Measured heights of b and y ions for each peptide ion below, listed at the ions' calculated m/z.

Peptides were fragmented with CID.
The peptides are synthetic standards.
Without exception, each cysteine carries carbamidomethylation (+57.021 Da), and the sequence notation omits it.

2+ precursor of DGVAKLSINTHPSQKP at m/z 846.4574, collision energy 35
272.1241	1	b3
343.1612	2	b4
459.2562	1	y4
471.2562	1	b5
500.2771	1	b10²⁺
556.3090	8	y5
568.8066	1	b11²⁺
584.3402	5	b6
611.3329	1	y11²⁺
660.8489	1	b13²⁺
671.3723	2	b7
675.3804	1	y12²⁺
693.3679	2	y6
710.8990	4	y13²⁺
724.8782	2	b14²⁺
760.4332	2	y14²⁺
784.4564	4	b8
788.9257	100	b15²⁺
788.9439	100	y15²⁺
794.4155	5	y7
908.4584	4	y8
999.5469	1	b10
1021.5425	4	y9
1108.5746	8	y10
1136.6058	14	b11
1221.6586	5	y11
1233.6586	1	b12
1320.6907	1	b13
1349.7535	1	y12
1448.7493	2	b14

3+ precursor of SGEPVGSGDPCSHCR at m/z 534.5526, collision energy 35
168.0784	1	y2²⁺
175.1190	1	y1
274.1034	15	b3
280.1239	1	y4²⁺
335.1496	1	y2
360.1392	1	y5²⁺
371.1561	1	b4
408.6656	13	y6²⁺
466.1791	1	y7²⁺
470.2245	5	b5
472.2085	1	y3
494.6898	7	y8²⁺
538.2058	1	y9²⁺
559.2405	1	y4
566.7166	15	y10²⁺
614.2780	1	b7
616.2508	6	y11²⁺
664.7772	100	y12²⁺
671.2995	1	b8
719.2712	1	y5
729.2985	5	y13²⁺
757.8092	3	y14²⁺
786.3264	3	b9
816.3240	1	y6
931.3509	1	y7
988.3724	1	y8
1132.4259	1	y10

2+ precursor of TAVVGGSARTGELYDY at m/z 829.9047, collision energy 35
272.1605	9	b3
297.1081	8	y2
371.2289	9	b4
400.2247	2	b9²⁺
428.2504	4	b5
450.7485	1	b10²⁺
460.1714	16	y3
479.2592	1	b11²⁺
485.2718	2	b6
543.7805	10	b12²⁺
544.2563	2	y9²⁺
572.3038	3	b7
573.2555	15	y4
587.7724	1	y10²⁺
600.3226	35	b13²⁺
616.2831	1	y11²⁺
643.3409	4	b8
644.7938	4	y12²⁺
681.8542	29	b14²⁺
694.3281	22	y13²⁺
702.2981	4	y5
739.3677	100	b15²⁺
743.8622	16	y14²⁺
759.3196	6	y6
779.3808	1	y15²⁺
799.4421	36	b9
860.3672	19	y7
900.4897	15	b10
957.5112	12	b11
1016.4683	18	y8
1086.5538	46	b12
1087.5055	28	y9
1174.5375	8	y10
1199.6378	64	b13
1231.5590	20	y11
1288.5804	48	y12
1362.7012	20	b14
1387.6488	16	y13
1477.7281	1	b15
1486.7173	2	y14

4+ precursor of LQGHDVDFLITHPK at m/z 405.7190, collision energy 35
147.1128	1	y1
191.1159	1	y3²⁺
199.1236	1	y5³⁺
218.6188	4	b4²⁺
236.8183	1	y6³⁺
242.1499	19	b2
244.1656	21	y2
276.1323	7	b5²⁺
285.8411	1	y7³⁺
298.1818	23	y5²⁺
299.1714	1	b3
324.1834	1	y8³⁺
325.6665	4	b6²⁺
354.7238	7	y6²⁺
357.2062	1	y9³⁺
381.2245	9	y3
383.1799	14	b7²⁺
395.5485	1	y10³⁺
428.2580	10	y7²⁺
436.2303	3	b4
441.2348	2	y11³⁺
456.7141	55	b8²⁺
460.2420	56	y12³⁺
482.2722	100	y4
485.7715	23	y8²⁺
513.2562	47	b9²⁺
535.3057	7	y9²⁺
551.2573	3	b5
569.7982	3	b10²⁺
592.8192	10	y10²⁺
595.3562	66	y5
620.3220	1	b11²⁺
650.3256	1	b6
661.3486	1	y11²⁺
688.8515	1	b12²⁺
708.4403	5	y6
753.8886	1	y13²⁺
765.3526	4	b7
855.5087	1	y7
912.4210	19	b8
970.5356	1	y8
1025.5051	2	b9
1138.5891	1	b10
1239.6368	1	b11

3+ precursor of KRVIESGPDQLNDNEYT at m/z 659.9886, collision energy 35
249.1815	1	b4²⁺
283.1288	4	y2
285.2033	1	b2
313.7029	1	b5²⁺
357.2189	1	b6²⁺
384.2718	1	b3
385.7296	1	b7²⁺
412.1714	1	y3
434.2560	1	b8²⁺
491.7694	14	b9²⁺
497.3558	2	b4
526.2144	1	y4
555.7988	6	b10²⁺
612.3408	11	b11²⁺
626.3984	5	b5
669.3622	4	b12²⁺
713.4304	1	b6
726.8757	6	b13²⁺
755.2842	2	y6
770.4519	2	b7
783.8972	4	b14²⁺
848.4185	100	b15²⁺
867.5047	1	b8
868.3683	2	y7
925.4318	2	y16²⁺
929.9501	93	b16²⁺
982.5316	1	b9
996.4269	1	y8
1110.5902	1	b10
1111.4539	1	y9
1208.5066	1	y10
1223.6743	1	b11
1265.5281	1	y11
1352.5601	1	y12
1452.7441	1	b13
1481.6027	1	y13

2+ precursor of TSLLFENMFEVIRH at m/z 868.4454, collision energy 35
302.1711	9	b3
312.1779	37	y2
415.2551	12	b4
425.2619	32	y3
466.2446	2	y7²⁺
523.2660	3	y8²⁺
524.3303	43	y4
562.3235	4	b5
587.7873	2	y9²⁺
653.3729	52	y5
661.3215	35	y10²⁺
691.3661	6	b6
717.8635	44	y11²⁺
774.4056	38	y12²⁺
790.9107	13	b13²⁺
800.4413	73	y6
805.4091	8	b7
817.9216	12	y13²⁺
931.4818	42	y7
936.4495	18	b8
1045.5248	98	y8
1083.5179	9	b9
1174.5674	100	y9
1212.5605	12	b10
1311.6289	16	b11
1321.6357	96	y10
1424.7130	16	b12
1434.7198	17	y11
1547.8040	1	y12
1580.8141	64	b13

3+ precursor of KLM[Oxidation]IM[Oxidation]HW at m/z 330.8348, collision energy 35
195.1145	27	b3²⁺
205.0972	47	y1
242.1863	16	b2
245.0994	10	y3²⁺
301.6414	60	y4²⁺
325.1742	13	b5²⁺
342.1561	58	y2
375.1591	34	y5²⁺
389.2217	51	b3
393.7037	32	b6²⁺
431.7011	22	y6²⁺
489.1915	100	y3
502.3058	17	b4
602.2755	17	y4
649.3412	2	b5
749.3109	1	y5

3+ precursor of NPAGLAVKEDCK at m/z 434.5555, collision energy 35
147.1128	3	y1
211.5888	1	y3²⁺
212.1030	14	b2
276.1101	2	y4²⁺
283.1401	9	b3
307.1435	36	y2
340.1576	13	y5²⁺
340.1616	13	b4
376.2267	2	b8²⁺
389.6918	18	y6²⁺
422.1704	9	y3
425.2104	53	y7²⁺
453.2456	3	b5
481.7524	12	y8²⁺
498.2614	31	b10²⁺
510.2632	91	y9²⁺
524.2827	4	b6
545.7817	100	y10²⁺
551.2130	18	y4
594.3081	44	y11²⁺
623.3511	7	b7
679.3079	1	y5
751.4461	1	b8
778.3763	1	y6
849.4135	1	y7

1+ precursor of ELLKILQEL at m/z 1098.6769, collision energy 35
356.2180	8	b3
389.2031	1	y3
484.3130	26	b4
502.2871	2	y4
597.3970	69	b5
615.3712	5	y5
710.4811	67	b6
743.4662	31	y6
838.5397	65	b7
856.5502	28	y7
967.5823	100	b8
969.6343	7	y8

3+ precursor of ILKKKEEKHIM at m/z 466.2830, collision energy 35
150.0583	6	y1
178.1388	1	b3²⁺
227.1754	7	b2
242.1863	2	b4²⁺
263.1424	12	y2
264.6518	2	y4²⁺
306.2338	7	b5²⁺
329.1731	4	y5²⁺
355.2704	2	b3
370.7551	5	b6²⁺
393.6944	2	y6²⁺
400.2013	8	y3
457.7419	100	y7²⁺
483.3653	2	b4
499.3239	18	b8²⁺
521.7893	14	y8²⁺
528.2963	6	y4
567.8533	20	b9²⁺
585.8368	97	y9²⁺
611.4603	2	b5
624.3953	67	b10²⁺
642.3788	47	y10²⁺
657.3389	3	y5
740.5029	2	b6
786.3815	2	y6
869.5455	1	b7
914.4764	1	y7
997.6404	1	b8
1042.5714	1	y8

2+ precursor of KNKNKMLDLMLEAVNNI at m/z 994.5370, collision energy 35
360.1878	3	y3
371.2401	2	b3
459.2562	4	y4
485.2831	2	b4
530.2933	6	y5
543.3104	10	b9²⁺
613.3780	4	b5
659.3359	7	y6
665.3727	8	b11²⁺
744.4185	10	b6
752.3991	6	y13²⁺
772.4199	8	y7
809.4206	11	y14²⁺
814.9468	18	b14²⁺
857.5026	15	b7
871.9682	41	b15²⁺
873.4681	12	y15²⁺
928.9897	100	b16²⁺
930.4895	43	y16²⁺
972.5295	76	b8
1016.5445	9	y9
1085.6135	5	b9
1131.5714	5	y10
1216.6541	7	b10
1244.6555	6	y11
1329.7382	5	b11
1458.7808	7	b12
1503.7909	1	y13
1529.8179	6	b13
1617.8339	3	y14
1628.8862	8	b14
1742.9292	3	b15
1745.9288	3	y15
1859.9718	2	y16

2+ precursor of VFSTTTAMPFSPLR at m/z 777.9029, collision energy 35
247.1441	1	b2
288.2030	2	y2
334.1761	1	b3
385.2558	13	y3
424.2284	2	y7²⁺
435.2238	2	b4
472.2878	9	y4
510.2708	2	y9²⁺
536.2715	6	b5
560.7946	22	y10²⁺
611.3184	5	y11²⁺
619.3562	7	y5
637.3192	7	b6
654.8345	9	y12²⁺
708.3563	15	b7
716.4090	100	y6
728.3687	5	y13²⁺
839.3968	17	b8
847.4495	41	y7
918.4866	18	y8
936.4495	2	b9
1019.5342	19	y9
1083.5179	3	b10
1120.5819	11	y10
1170.5499	7	b11
1221.6296	5	y11
1267.6028	1	b12
1308.6616	8	y12
1380.6868	4	b13